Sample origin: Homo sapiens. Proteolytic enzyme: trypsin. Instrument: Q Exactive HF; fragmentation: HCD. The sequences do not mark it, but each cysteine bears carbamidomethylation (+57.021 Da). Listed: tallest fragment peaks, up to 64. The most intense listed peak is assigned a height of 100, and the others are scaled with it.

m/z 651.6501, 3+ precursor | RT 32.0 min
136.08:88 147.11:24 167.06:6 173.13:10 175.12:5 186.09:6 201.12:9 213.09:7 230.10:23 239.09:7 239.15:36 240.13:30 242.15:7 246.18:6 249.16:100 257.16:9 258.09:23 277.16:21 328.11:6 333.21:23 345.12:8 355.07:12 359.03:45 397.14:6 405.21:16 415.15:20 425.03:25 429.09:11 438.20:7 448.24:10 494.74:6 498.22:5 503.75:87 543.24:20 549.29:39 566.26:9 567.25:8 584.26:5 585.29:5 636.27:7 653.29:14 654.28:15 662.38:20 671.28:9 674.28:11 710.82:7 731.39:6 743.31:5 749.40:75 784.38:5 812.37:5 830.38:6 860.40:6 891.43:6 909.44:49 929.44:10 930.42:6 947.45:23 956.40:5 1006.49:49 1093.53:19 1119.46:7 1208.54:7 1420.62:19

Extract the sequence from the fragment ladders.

The precursor has m/z 651.6501 and charge 3+, which gives a neutral mass of 1951.928 Da.

y-ion series, C-terminus onward, starting at 19.018 (water plus a proton):
y1 147.11: +128.09 = K
y2 246.18: +99.07 = V
y3 333.21: +87.03 = S
y4 448.24: +115.03 = D
y5 549.29: +101.05 = T
y6 662.38: +113.09 = L/I
y7 749.40: +87.02 = S
y8 909.44: +160.04 = C(+57.02)
y9 1006.49: +97.05 = P
y10 1093.53: +87.04 = S
y11 1208.54: +115.01 = perhaps D
y13 1420.62: +212.08 = a gap, perhaps D + P
Step from the final y ion to the whole peptide (MH+): 532.32 = residues left unassigned

Reading from the N-terminal end, the b series starts at a proton (1.007):
b2 277.16: +276.15 = a gap, perhaps L/I + Y
b3 405.21: +128.05 = Q
b? 947.45: +542.24 = residues left unassigned

b 405.21 plus y 1420.62 differs from the neutral mass plus two protons by 128.11 = K

Putting the steps together: [gap 276.15]QK[gap 212.08][gap 115.01]SPCSLTDSVK. This is not a full sequence. Any L could be I.

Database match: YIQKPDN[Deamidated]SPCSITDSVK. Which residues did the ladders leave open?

Gap 276.15 -> YI (276.147)
Gap 212.08 -> PD (212.080)
Gap 115.01 -> N[Deamidated] (115.027)
Total: 1951.920 Da calculated, 1951.928 Da from the precursor.

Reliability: 0.95
Fragment assignments: 136.08 = immonium Y; 147.11 = y1; 173.13 = SI-CO internal; 201.12 = SI internal; 213.09 = PD internal; 230.10 = PC-CO internal; 242.15 = IQ internal; 246.18 = y2; 249.16 = a2; 257.16 = QK internal; 258.09 = PC internal; 277.16 = b2; 328.11 = PDN[Deamidated] internal; 333.21 = y3; 345.12 = SPC internal; 405.21 = b3; 415.15 = PDN[Deamidated]S internal; 448.24 = y4; 494.74 = y9-H2O²⁺; 503.75 = y9²⁺; 549.29 = y5; 653.29 = y12-H2O²⁺; 662.38 = y6; 674.28 = PCSITD internal; 710.82 = y13²⁺; 731.39 = y7-H2O; 749.40 = y7; 830.38 = y15-NH3²⁺; 891.43 = y8-H2O; 909.44 = y8; 929.44 = b8-H2O; 930.42 = b8-NH3; 947.45 = b8; 1006.49 = y9; 1093.53 = y10; 1208.54 = y11; 1420.62 = y13